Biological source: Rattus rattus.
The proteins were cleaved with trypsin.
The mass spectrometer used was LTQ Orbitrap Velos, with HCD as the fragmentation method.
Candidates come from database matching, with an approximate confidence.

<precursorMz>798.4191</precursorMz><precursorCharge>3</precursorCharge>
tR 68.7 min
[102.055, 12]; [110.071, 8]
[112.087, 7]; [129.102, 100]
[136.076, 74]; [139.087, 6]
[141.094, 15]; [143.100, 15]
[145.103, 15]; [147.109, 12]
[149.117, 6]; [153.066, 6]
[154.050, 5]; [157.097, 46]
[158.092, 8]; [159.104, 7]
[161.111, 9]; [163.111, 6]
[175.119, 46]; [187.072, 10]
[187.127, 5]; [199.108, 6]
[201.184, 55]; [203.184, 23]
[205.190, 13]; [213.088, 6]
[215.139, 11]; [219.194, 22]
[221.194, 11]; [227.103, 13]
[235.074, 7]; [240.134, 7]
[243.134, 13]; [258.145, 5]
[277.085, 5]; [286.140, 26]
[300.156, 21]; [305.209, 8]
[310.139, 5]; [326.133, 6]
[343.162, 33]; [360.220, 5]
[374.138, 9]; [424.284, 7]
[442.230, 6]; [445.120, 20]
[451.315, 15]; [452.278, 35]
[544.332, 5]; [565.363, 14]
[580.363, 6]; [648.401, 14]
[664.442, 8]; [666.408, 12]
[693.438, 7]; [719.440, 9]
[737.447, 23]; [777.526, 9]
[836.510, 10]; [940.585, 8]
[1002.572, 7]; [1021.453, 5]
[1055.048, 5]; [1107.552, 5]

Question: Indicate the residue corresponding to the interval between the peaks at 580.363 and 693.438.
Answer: Spacing 113.075 -> leucine or isoleucine (L/I), residue mass 113.084.

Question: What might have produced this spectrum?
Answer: (+304.21)-FLTAVSM(+15.99)EQPEM(+15.99)LEK(+304.21)
Estimated probability: 99%

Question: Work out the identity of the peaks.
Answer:
y(1)+ 451.315
y(2)+ 580.363
y(3)+ 693.438
b(1)+ 452.278
b(2)+ 565.363
b(3)+ 666.408
b(4)+ 737.447
b(5)+ 836.510
y(6)-CH4SO+ 1002.572
b(3)-H2O+ 648.401
b(4)-H2O+ 719.440
a(1)+ 424.284
imm. E 102.055
intact tag 305.209

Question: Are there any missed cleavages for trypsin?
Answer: None present.